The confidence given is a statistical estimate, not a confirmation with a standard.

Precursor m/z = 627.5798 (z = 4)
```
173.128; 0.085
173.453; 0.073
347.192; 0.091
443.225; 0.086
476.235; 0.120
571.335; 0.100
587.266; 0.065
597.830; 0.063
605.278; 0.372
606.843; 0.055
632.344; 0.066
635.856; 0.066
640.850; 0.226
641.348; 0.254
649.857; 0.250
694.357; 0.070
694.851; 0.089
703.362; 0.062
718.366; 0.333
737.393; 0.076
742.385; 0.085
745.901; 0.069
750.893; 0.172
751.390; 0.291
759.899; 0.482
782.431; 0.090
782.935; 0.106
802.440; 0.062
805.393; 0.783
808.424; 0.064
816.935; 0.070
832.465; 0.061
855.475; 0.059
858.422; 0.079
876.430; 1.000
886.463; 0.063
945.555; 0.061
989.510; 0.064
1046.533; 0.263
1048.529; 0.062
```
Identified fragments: none made
Assignment: none found

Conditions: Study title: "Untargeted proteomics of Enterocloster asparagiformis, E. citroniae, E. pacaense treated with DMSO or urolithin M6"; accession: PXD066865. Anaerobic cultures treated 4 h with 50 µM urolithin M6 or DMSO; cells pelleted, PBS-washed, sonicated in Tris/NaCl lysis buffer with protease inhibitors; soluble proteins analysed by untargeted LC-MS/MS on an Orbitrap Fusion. Sample conditions: material: cell lysate; treatment: vehicle (DMSO); time: 4 h. The digestion used trypsin. What were the spectra measured on? Orbitrap Fusion.